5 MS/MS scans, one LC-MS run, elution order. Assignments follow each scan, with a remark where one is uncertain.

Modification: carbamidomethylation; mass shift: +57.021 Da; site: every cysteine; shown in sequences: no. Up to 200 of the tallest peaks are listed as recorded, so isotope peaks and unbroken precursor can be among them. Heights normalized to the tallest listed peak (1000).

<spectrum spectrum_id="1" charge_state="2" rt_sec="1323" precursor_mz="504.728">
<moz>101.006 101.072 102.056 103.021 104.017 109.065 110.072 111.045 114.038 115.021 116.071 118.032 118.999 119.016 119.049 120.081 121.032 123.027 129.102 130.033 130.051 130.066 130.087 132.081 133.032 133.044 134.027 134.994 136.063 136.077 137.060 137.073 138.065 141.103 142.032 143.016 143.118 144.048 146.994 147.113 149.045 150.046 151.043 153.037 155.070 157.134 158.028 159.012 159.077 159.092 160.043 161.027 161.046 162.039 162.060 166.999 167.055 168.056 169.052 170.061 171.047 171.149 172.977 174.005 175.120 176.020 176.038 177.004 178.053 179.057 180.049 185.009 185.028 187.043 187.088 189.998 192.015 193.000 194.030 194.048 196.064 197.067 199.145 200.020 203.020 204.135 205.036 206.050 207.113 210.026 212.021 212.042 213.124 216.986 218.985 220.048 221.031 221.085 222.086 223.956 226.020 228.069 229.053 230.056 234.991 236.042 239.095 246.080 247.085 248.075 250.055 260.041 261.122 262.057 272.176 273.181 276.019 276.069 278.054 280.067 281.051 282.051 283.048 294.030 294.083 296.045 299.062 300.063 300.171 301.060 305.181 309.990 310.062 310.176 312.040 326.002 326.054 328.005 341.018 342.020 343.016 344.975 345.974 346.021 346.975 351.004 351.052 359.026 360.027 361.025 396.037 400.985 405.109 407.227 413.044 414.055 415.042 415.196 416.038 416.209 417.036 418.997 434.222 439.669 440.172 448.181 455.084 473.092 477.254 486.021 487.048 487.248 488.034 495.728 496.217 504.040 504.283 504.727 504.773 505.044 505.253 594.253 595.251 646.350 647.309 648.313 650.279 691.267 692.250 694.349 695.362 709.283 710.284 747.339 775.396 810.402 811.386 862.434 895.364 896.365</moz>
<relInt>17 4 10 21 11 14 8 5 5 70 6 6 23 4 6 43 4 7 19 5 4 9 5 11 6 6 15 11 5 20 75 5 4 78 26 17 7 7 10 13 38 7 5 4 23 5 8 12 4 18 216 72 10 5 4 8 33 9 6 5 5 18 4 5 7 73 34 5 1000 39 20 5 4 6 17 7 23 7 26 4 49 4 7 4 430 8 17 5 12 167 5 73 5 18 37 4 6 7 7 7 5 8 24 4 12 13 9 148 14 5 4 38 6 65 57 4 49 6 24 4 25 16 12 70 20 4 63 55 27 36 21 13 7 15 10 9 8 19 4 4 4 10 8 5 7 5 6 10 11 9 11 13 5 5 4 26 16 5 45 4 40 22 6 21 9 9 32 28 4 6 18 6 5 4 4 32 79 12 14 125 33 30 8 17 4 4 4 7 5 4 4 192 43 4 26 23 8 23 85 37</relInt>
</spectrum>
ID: LWDCETGK, probability 90%
Share of listed intensity explained: 12%
Bond coverage: 7 of 7
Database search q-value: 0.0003
From protein: Eukaryotic translation initiation factor 3 subunit I (EIF3I, Q13347)
Protein's organism: Homo sapiens
Labelled peaks:
709.28 → y_6
895.36 → y_7
272.18 → a_2
710.28 → y_6+i
896.37 → y_7+i
594.25 → y_5
300.17 → b_2
305.18 → y_3
439.67 → y_7-NH3(2+)
129.10 → y_1-H2O
159.09 → imm W
147.11 → y_1
504.73 → precursor(2+)
102.06 → imm E
448.18 → y_7(2+)
440.17 → y_7-NH3(2+)+i
595.25 → y_5+i
204.14 → y_2
691.27 → y_6-H2O
133.04 → imm C(cam)
434.22 → y_4
130.09 → y_1-NH3
415.20 → b_3
692.25 → y_6-NH3
273.18 → a_2+i
416.21 → y_4-H2O
496.22 → precursor-NH3(2+)

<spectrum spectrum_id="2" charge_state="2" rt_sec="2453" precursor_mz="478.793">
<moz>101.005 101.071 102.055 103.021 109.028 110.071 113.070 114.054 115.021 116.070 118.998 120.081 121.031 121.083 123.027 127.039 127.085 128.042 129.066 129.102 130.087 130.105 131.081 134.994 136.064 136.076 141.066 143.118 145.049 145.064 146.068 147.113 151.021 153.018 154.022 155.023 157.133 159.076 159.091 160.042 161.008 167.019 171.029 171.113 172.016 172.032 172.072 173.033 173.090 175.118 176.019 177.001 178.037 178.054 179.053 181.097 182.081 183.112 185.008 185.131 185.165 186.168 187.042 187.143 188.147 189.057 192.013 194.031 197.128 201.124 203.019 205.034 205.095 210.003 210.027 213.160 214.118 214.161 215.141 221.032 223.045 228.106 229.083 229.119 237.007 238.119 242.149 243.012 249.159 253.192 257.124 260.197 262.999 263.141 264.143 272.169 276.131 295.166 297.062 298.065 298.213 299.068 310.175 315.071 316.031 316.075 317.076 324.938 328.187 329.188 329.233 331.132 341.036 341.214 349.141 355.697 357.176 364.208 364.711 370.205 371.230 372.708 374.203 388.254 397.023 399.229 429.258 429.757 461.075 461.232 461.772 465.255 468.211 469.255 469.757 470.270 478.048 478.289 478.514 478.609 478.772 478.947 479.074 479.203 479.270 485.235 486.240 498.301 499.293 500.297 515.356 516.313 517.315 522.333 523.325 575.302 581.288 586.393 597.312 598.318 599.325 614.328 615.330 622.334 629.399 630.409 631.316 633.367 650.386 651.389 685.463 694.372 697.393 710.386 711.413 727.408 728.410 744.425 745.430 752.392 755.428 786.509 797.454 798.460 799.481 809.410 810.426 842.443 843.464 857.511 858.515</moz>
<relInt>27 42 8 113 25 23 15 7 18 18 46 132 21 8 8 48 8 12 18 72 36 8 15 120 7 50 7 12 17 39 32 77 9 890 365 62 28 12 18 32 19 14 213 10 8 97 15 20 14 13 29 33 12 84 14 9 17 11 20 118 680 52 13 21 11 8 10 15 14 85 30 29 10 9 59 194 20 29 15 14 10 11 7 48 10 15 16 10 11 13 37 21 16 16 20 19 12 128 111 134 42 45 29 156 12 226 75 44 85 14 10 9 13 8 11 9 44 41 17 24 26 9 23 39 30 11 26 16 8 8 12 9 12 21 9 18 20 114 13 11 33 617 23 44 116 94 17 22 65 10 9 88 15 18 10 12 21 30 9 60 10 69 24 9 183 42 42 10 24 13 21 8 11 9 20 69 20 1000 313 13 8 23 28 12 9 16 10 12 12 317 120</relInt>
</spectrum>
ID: VLDLQQIK, probability 99%
Share of listed intensity explained: 38%
Bond coverage: 7 of 7
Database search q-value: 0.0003
From protein: 26S proteasome non-ATPase regulatory subunit 13 (PSMD13, Q9UNM6)
Protein's organism: Homo sapiens
Labelled peaks:
744.43 → y_6
185.17 → a_2
857.51 → y_7
745.43 → y_6+i
213.16 → b_2
629.40 → y_5
858.52 → y_7+i
485.24 → int DLQQ
516.31 → y_4
328.19 → b_3
201.12 → int LD-CO
147.11 → y_1
129.10 → y_1-H2O
499.29 → y_4-NH3
186.17 → a_2+i
229.12 → int LD
357.18 → int DLQ
101.07 → imm Q
388.25 → y_3
257.12 → int QQ
130.09 → y_1-NH3
214.16 → b_2+i
310.18 → b_3-H2O
371.23 → y_3-NH3
429.26 → y_7(2+)
498.30 → y_4-H2O
260.20 → y_2
486.24 → int DLQQ+i
429.76 → y_7(2+)+i
242.15 → int LQ
517.32 → y_4+i
329.19 → b_3+i
697.39 → b_6
500.30 → y_4-NH3+i
130.11 → y_1-H2O+i

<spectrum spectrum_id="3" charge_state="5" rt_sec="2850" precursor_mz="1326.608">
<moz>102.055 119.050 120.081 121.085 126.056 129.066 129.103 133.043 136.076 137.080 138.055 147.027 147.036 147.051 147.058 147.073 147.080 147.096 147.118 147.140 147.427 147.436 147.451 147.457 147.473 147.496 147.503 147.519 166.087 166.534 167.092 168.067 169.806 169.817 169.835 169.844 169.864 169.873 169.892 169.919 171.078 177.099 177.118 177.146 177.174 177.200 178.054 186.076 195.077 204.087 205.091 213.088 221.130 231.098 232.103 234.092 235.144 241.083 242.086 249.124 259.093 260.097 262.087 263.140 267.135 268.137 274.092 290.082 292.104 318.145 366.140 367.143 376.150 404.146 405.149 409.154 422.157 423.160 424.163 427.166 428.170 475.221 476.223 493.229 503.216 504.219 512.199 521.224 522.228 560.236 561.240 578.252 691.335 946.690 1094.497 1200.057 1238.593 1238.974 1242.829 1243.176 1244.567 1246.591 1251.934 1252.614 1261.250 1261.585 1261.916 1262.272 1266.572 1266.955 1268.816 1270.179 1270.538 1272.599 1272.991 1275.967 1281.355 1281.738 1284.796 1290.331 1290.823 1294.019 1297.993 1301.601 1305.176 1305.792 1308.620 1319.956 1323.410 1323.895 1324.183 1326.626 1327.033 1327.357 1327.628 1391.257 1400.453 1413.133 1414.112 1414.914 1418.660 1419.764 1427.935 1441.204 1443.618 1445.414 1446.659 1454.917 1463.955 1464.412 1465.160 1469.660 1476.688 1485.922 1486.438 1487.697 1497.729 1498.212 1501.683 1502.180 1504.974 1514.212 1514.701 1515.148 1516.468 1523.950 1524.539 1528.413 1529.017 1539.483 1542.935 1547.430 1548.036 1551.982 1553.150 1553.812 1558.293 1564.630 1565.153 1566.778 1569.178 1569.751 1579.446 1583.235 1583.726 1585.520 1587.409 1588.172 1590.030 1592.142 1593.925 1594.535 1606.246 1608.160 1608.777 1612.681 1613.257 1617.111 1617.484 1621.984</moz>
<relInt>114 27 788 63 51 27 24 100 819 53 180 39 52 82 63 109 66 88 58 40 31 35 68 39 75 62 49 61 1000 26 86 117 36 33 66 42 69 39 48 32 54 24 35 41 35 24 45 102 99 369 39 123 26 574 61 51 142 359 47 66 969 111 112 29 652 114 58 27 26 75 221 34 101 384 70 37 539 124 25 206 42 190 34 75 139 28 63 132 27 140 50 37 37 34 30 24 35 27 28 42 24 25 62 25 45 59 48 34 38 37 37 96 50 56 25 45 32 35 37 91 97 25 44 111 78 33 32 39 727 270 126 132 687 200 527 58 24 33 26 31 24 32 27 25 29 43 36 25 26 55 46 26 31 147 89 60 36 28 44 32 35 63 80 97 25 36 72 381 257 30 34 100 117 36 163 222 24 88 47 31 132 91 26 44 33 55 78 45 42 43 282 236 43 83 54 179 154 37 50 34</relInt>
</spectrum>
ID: unidentified

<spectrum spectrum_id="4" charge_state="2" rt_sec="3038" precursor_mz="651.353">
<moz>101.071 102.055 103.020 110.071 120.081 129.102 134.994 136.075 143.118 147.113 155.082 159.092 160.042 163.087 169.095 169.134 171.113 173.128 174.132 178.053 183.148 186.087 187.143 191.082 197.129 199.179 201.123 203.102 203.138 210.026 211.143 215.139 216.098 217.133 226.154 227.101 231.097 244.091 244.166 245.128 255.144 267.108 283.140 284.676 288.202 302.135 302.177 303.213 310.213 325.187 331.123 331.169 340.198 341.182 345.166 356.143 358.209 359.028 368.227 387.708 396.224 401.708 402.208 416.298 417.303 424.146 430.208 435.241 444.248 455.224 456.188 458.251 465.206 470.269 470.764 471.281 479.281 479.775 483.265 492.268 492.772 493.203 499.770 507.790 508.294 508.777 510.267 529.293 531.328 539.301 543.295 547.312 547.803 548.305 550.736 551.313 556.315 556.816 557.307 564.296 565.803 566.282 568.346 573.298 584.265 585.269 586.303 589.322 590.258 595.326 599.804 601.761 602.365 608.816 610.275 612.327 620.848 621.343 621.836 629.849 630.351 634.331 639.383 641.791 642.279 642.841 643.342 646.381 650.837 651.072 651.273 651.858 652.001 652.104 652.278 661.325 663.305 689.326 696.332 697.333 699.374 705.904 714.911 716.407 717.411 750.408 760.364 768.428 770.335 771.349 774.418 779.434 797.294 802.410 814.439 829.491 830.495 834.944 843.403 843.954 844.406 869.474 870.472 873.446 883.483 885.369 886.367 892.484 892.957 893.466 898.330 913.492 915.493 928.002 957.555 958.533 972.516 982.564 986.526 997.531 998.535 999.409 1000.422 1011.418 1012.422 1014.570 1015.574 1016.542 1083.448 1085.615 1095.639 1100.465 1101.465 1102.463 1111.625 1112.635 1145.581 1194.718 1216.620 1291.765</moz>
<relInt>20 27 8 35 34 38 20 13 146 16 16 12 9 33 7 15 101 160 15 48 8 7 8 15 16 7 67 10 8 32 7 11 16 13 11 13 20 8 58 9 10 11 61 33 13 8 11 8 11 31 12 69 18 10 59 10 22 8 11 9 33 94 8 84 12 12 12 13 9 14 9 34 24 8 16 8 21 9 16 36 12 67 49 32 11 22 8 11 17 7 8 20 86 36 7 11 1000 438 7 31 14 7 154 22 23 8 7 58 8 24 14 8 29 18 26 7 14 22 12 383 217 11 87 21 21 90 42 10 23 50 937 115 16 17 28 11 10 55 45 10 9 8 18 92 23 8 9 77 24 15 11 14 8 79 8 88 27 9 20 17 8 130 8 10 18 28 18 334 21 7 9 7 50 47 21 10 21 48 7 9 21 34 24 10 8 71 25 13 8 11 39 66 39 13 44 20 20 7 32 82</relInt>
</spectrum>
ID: SQQEINADIKR, probability 90%
Share of listed intensity explained: 8%
Bond coverage: 9 of 10
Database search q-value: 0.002
From protein: Cancer/testis antigen family 45 member A2 (CT45A2, Q5DJT8)
Protein's organism: Homo sapiens
Labelled peaks:
716.41 → y_6
642.84 → precursor-NH3(2+)
829.49 → y_7
416.30 → y_3
643.34 → precursor-NH3(2+)+i
564.30 → b_10(2+)
602.37 → y_5
102.06 → imm E
830.50 → y_7+i
717.41 → y_6+i
101.07 → imm Q
531.33 → y_4
216.10 → b_2
470.76 → y_8-H2O(2+)
417.30 → y_3+i
958.53 → y_8
699.37 → y_6-NH3
479.78 → y_8(2+)
303.21 → y_2
Probable second peptide in the scan: VAPEEHPVLLTEAPLNPK/3 at m/z 652.03, with y_1 147.11, b_2 171.11, y_2 244.17, y_3 358.21, y_5 568.35, y_6 639.38, b_7 760.36, y_7 768.43, y_8 869.47, b_9 972.52, y_9 982.56, y_10 1095.64, y_11 1194.72, y_12 1291.77

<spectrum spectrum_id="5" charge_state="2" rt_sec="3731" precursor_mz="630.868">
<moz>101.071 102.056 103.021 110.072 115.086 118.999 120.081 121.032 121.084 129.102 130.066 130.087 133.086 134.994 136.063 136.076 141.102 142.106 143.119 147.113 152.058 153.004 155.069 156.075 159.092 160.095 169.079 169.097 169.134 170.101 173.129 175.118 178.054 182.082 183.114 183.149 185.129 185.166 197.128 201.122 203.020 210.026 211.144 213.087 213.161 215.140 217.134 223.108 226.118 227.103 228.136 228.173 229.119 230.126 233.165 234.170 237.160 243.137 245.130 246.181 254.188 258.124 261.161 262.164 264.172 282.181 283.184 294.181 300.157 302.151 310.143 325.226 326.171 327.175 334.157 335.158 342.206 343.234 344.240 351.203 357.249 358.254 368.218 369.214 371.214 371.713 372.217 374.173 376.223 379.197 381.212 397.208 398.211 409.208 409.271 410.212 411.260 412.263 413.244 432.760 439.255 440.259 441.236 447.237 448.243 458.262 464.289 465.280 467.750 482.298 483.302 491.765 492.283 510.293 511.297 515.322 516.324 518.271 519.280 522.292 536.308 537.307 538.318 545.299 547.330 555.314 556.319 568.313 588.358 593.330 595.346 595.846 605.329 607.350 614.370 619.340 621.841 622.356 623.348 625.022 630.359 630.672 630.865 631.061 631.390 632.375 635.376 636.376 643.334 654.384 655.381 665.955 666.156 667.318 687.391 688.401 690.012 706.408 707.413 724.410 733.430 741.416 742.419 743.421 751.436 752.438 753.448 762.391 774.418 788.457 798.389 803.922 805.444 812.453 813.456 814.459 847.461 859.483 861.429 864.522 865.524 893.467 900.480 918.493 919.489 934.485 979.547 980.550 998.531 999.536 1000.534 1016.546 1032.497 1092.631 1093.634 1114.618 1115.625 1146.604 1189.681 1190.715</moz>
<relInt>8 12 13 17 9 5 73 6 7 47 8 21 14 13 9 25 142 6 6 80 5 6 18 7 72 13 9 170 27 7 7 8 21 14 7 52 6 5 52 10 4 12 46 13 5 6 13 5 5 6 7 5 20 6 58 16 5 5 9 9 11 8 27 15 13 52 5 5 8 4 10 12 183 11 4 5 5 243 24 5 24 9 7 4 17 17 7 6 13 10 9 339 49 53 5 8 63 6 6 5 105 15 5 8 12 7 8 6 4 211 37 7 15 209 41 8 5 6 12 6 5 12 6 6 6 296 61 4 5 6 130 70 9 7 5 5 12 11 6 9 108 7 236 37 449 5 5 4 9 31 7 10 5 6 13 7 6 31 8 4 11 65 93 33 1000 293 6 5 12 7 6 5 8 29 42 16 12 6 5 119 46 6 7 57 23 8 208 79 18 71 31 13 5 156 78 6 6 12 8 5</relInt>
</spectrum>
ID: APLDIPVPDPVK, probability 99%
Share of listed intensity explained: 71%
Bond coverage: 11 of 11
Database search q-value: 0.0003
From protein: Proteasome activator complex subunit 1 (PSME1, Q06323)
Protein's organism: Homo sapiens
Labelled peaks:
751.44 → y_7
397.21 → b_4
555.31 → y_5
752.44 → y_7+i
343.23 → y_3
630.87 → precursor(2+)
482.30 → a_5
510.29 → b_5
979.55 → y_9
326.17 → int PLD
169.10 → b_2
1092.63 → y_10
141.10 → a_2
595.35 → y_11(2+)
864.52 → y_8
439.26 → int PLDI
147.11 → y_1
980.55 → y_9+i
1093.63 → y_10+i
595.85 → y_11(2+)+i
556.32 → y_5+i
918.49 → b_9
409.21 → int PVPD
183.15 → int PL-CO
197.13 → int PV
282.18 → b_3
398.21 → b_4+i
129.10 → y_1-H2O
865.52 → y_8+i
211.14 → int PL
511.30 → b_5+i
483.30 → a_5+i
706.41 → b_7
654.38 → y_6
169.13 → int PV-CO
344.24 → y_3+i
919.49 → b_9+i
130.09 → y_1-NH3
229.12 → int LD
492.28 → b_5-H2O
440.26 → int PLDI+i
264.17 → b_3-H2O
376.22 → y_7(2+)
213.09 → int PD
537.31 → y_5-H2O
325.23 → y_3-H2O
733.43 → y_7-H2O
327.18 → int PLD+i
622.36 → precursor-NH3(2+)
254.19 → a_3
201.12 → int LD-CO
310.14 → int PDP
379.20 → b_4-H2O
246.18 → y_2
605.33 → int PVPDPV
1189.68 → y_11
707.41 → b_7+i
410.21 → int PVPD+i
170.10 → b_2+i
900.48 → b_9-H2O
607.35 → b_6
458.26 → y_4
655.38 → y_6+i
1114.62 → b_11
142.11 → a_2+i
1115.63 → b_11+i
753.45 → y_7+2i
635.38 → int PLDIPV
536.31 → int PLDIP
441.24 → y_4-NH3
283.18 → b_3+i
432.76 → y_8(2+)
294.18 → int PVP
228.17 → y_2-H2O
369.21 → a_4
636.38 → int PLDIPV+i

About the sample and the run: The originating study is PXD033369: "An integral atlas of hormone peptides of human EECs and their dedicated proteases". The sample under study is from Homo sapiens. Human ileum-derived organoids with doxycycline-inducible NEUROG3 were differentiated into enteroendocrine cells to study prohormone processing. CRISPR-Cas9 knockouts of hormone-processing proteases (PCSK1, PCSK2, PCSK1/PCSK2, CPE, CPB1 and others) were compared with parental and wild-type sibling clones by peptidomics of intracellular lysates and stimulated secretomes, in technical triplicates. Sample conditions: genotype: wild type. Digestion was done with trypsin. The instrument in this experiment was Orbitrap Exploris 480.